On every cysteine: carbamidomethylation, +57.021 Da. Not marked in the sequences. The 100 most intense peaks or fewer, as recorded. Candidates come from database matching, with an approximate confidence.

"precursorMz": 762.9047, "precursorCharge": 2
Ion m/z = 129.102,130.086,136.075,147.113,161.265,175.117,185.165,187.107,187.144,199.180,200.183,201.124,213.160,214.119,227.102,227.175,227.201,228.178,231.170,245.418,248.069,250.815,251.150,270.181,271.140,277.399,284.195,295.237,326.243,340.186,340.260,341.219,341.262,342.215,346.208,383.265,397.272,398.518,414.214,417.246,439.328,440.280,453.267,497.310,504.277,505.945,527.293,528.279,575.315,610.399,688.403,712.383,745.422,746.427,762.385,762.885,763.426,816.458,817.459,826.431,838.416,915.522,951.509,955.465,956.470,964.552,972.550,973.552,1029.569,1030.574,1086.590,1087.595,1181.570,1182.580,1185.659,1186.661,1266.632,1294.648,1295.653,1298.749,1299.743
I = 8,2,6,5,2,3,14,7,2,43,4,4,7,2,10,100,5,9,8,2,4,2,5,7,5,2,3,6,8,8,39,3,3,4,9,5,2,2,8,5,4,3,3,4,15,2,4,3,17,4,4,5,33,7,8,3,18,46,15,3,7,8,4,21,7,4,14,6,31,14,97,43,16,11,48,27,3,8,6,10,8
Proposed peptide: IHYIGQNEPELLV
Est. probability: 90%
PTMs: none
Theoretical neutral mass: 1523.7984 Da
Precursor error: -2.3 ppm
Bonds covered: 8 of 12
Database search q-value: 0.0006
Neutral mass: 1523.795 Da
Order not shown by the fragments: I1-H2, G5-Q6, P9-E10, L12-V13
Peak assignments:
| m/z | ion |
|---|---|
| 136.075 | imm Y |
| 213.160 | y2-H2O |
| 231.170 | y2 |
| 251.150 | b2 |
| 326.243 | y3-H2O |
| 414.214 | b3 |
| 527.293 | b4 |
| 712.383 | b6 |
| 826.431 | b7 |
| 955.465 | b8 |
| 956.470 | b8 M+1 |
| 1181.570 | b10 |
| 1182.580 | b10 M+1 |
| 1294.648 | b11 |
| 1295.653 | b11 M+1 |

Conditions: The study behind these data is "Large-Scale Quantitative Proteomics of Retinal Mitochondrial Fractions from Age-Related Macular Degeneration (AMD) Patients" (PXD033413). Sampled organism(s): Homo sapiens. The sample: material: retinal pigment epithelium, organelle-enriched fraction; clinical group: early AMD (Minnesota Grading System stage 2). Digestion was done with trypsin. Spectra were acquired on Orbitrap Fusion Lumos.